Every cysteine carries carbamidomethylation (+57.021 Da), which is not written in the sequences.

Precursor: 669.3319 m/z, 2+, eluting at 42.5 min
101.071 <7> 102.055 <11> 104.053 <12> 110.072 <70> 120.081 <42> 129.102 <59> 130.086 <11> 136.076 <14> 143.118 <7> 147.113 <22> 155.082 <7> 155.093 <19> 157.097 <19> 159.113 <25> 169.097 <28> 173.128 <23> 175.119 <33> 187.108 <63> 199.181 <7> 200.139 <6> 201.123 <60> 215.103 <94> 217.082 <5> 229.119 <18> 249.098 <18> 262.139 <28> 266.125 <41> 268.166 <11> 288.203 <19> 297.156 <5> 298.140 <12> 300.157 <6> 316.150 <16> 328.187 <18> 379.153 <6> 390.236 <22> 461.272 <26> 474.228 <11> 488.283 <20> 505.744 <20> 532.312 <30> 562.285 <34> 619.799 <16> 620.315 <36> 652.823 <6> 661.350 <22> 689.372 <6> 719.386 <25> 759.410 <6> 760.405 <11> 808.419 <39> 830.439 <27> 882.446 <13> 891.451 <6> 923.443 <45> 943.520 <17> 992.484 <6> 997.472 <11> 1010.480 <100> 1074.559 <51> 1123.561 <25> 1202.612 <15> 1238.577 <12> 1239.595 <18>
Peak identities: {"102.055": "imm(E)", "120.081": "imm(F)", "129.102": "y(1)-18", "130.086": "y(1)-17", "147.113": "y(1)", "173.128": "internal LS-28", "187.108": "a(2)", "200.139": "internal AK", "201.123": "internal LS", "215.103": "b(2)", "229.119": "internal DL", "262.139": "y(2)", "298.140": "internal DLS-18", "316.150": "internal DLS", "328.187": "b(3)", "390.236": "y(3)", "461.272": "y(4)", "505.744": "y(9)^2+", "532.312": "y(5)", "562.285": "y(10)^2+", "619.799": "y(11)^2+", "661.350": "y(6)", "808.419": "y(7)", "923.443": "y(8)", "1010.480": "y(9)", "1123.561": "y(10)", "1238.577": "y(11)"}
Match: VDLSDFEAAKDK, 99%
PTMs: none | Mass error: -1.4 ppm | Intensity explained: 58%

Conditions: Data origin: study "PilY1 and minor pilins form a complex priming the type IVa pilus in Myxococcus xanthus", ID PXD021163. The sample comes from Myxococcus xanthus DK 1622. Conditions of this sample: strain: DK1622 derivative. Proteins were cut into peptides with trypsin. Measured on Q Exactive.